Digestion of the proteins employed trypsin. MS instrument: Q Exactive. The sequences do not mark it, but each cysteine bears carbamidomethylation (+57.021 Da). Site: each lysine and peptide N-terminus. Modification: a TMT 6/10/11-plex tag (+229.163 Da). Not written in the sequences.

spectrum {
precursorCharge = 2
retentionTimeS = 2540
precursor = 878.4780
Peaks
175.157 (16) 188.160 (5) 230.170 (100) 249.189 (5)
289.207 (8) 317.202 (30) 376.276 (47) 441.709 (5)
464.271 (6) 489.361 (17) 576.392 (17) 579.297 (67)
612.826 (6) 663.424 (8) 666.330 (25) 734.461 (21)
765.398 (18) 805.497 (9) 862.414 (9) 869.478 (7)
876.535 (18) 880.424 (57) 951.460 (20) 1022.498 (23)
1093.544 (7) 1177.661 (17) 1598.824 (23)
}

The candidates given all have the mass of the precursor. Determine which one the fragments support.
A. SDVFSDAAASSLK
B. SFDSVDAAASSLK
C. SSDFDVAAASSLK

Select B (SFDSVDAAASSLK). Matched b and y ions: 13 for A, 17 for B and 13 for C.

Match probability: 0.99
Fragment matches: 230.170 (cleaved tag); 289.207 (a1); 317.202 (b1); 376.276 (y1); 464.271 (b2); 489.361 (y2); 576.392 (y3); 579.297 (b3); 663.424 (y4); 666.330 (b4); 734.461 (y5); 765.398 (b5); 805.497 (y6); 862.414 (b6-18); 869.478 (p-18^2+); 876.535 (y7); 880.424 (b6); 951.460 (b7); 1022.498 (b8); 1093.544 (b9); 1177.661 (y10)